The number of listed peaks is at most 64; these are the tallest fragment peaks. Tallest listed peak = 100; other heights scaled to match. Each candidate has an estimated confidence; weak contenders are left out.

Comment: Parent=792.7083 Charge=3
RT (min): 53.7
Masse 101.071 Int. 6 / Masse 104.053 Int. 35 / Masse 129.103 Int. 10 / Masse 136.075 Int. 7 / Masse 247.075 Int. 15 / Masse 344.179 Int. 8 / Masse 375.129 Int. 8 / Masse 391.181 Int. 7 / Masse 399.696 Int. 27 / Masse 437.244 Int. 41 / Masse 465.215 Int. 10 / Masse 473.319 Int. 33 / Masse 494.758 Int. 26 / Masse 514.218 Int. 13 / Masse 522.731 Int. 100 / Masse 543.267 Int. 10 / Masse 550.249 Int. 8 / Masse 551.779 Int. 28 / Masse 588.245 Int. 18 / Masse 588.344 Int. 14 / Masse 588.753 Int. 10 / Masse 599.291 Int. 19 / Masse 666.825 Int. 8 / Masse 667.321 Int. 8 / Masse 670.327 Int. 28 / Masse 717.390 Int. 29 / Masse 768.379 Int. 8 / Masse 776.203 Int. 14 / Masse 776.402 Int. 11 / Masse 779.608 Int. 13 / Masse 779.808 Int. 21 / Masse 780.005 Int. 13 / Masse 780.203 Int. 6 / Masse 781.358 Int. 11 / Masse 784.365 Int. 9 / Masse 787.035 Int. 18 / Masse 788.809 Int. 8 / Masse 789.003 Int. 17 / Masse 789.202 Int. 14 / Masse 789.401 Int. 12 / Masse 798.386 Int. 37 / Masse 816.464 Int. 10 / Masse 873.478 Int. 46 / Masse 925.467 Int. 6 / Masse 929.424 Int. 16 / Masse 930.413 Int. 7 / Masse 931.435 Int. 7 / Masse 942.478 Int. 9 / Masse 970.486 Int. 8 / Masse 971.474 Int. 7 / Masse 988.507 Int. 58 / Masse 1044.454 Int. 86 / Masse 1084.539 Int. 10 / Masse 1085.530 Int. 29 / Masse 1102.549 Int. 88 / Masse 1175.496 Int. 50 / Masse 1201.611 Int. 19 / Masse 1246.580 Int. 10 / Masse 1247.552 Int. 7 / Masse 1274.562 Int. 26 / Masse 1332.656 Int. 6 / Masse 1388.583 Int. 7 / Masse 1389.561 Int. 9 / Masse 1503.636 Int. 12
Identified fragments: 101.071 -> imm. Q, 104.053 -> imm. M, 129.103 -> y1-H2O, 247.075 -> internal-MD, 391.181 -> b7-NH3(2+), 399.696 -> b7(2+), 437.244 -> y8(2+), 465.215 -> b8(2+), 473.319 -> y4, 494.758 -> y9(2+), 514.218 -> b9-NH3(2+), 522.731 -> b9(2+), 543.267 -> y10-NH3(2+), 551.779 -> y10(2+), 588.245 -> b10(2+), 588.344 -> y5, 599.291 -> b5, 666.825 -> y12(2+), 667.321 -> y12(2+) 13C, 670.327 -> b6, 717.390 -> y6, 781.358 -> b7-NH3, 787.035 -> prec-NH3(3+), 798.386 -> b7, 816.464 -> y7, 873.478 -> y8, 929.424 -> b8, 970.486 -> y9-H2O, 971.474 -> y9-NH3, 988.507 -> y9, 1044.454 -> b9, 1084.539 -> y10-H2O, 1085.530 -> y10-NH3, 1102.549 -> y10, 1175.496 -> b10, 1201.611 -> y11, 1274.562 -> b11, 1332.656 -> y12, 1503.636 -> b13
First choice: NQREAAQMDMVNDGVEDLRGK
Probability: 99%
Mods: none | Theoretical neutral mass: 2375.0958 Da | Cleavages seen: 13 of 20 | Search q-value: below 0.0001 | Organism: Mus musculus | Observed mass: 2375.103 Da | Residues the ladder does not order: N1-A5, L18-K21

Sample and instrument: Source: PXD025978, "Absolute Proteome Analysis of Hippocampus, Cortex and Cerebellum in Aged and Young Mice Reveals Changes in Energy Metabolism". The sample originates from Mus musculus. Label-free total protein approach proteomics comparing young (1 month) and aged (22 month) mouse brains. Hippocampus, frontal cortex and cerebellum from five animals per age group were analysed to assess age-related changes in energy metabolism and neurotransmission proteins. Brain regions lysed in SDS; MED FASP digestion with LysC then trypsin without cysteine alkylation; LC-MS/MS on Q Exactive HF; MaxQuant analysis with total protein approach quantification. Sample details: strain: C57BL/10J; extract: SDS lysate, MED FASP LysC and trypsin digest. Digestion of the proteins employed trypsin. Which instrument and fragmentation? Q Exactive HF and HCD.